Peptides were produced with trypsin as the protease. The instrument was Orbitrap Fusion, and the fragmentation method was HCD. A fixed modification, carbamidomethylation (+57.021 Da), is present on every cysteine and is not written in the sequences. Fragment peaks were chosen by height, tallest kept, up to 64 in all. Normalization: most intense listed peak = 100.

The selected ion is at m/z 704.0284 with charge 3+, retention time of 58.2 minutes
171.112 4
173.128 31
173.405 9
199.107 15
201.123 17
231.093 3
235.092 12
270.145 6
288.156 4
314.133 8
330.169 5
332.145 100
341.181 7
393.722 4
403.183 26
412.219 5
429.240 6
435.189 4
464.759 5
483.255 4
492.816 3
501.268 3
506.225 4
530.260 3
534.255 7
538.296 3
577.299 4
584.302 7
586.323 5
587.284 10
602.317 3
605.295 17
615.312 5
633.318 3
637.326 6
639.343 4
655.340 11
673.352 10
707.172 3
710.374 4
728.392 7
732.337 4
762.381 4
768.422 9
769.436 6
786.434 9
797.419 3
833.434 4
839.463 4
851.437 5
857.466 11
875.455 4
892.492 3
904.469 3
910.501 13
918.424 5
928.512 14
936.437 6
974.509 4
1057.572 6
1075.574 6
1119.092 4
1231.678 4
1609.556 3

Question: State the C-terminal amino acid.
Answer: It is aspartate (D).

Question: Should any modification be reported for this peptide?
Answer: No, nothing to report.

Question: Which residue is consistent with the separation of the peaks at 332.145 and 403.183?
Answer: A residue mass of 71.037, that of alanine (A), matches the observed gap of 71.038.

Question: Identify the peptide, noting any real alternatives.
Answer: SLSAAATAIAAFVGFTEVAPTD
Estimated probability: 0.99
Alternatives: n/a

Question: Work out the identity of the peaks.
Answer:
171.112,int VA
173.128,a2
199.107,int PT
201.123,b2
235.092,y2
270.145,b3-H2O
288.156,b3
314.133,y3-H2O
332.145,y3
341.181,b4-H2O
403.183,y4
412.219,b5-H2O
435.189,int GFTE
483.255,b6-H2O
501.268,b6
584.302,b7-H2O
602.317,b7
637.326,y20 3+
655.340,b8-H2O
673.352,b8
732.337,y7
768.422,b9-H2O
786.434,b9
839.463,b10-H2O
857.466,b10
910.501,b11-H2O
918.424,y9-H2O
928.512,b11
936.437,y9
1057.572,b12-H2O
1075.574,b12
1231.678,b14